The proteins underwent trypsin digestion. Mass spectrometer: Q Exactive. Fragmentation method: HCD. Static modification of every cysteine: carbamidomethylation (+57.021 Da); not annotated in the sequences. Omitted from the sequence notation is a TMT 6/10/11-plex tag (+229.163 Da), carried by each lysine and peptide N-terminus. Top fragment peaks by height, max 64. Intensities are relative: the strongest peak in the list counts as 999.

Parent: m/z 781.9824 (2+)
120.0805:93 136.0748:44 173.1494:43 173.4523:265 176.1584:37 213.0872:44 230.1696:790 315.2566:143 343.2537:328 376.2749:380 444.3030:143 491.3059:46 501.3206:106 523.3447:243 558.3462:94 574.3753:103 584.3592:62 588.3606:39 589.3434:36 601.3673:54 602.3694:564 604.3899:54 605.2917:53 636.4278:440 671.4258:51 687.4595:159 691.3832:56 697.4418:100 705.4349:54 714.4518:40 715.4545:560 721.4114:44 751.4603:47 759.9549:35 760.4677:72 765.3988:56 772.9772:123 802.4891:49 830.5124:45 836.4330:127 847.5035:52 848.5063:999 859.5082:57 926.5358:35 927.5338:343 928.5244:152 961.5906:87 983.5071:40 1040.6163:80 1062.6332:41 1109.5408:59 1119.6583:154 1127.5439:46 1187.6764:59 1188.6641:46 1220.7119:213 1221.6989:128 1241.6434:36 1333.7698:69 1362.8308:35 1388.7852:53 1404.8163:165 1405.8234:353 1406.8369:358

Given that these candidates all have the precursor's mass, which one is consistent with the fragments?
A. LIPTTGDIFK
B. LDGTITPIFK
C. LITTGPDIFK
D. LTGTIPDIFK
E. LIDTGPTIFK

D - LTGTIPDIFK. For the b and y ions, the match counts are 9 for A, 8 for B, 11 for C, 17 for D and 8 for E.

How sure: 99%
Ions assigned:
- Imm-F, 120.08
- internal PD, 213.09
- tag ion, 230.17
- a1, 315.26
- b1, 343.25
- y1, 376.27
- b2, 444.30
- b3, 501.32
- y2, 523.34
- a4, 574.38
- b4-H2O, 584.36
- b4, 602.37
- y3, 636.43
- a5, 687.46
- b5-H2O, 697.44
- b5, 715.45
- y4, 751.46
- parent-H2O^2, 772.98
- y5, 848.51
- b7, 927.53
- y6, 961.59
- b8, 1040.62
- y7, 1062.63
- y8, 1119.66
- b9, 1187.68
- y9, 1220.71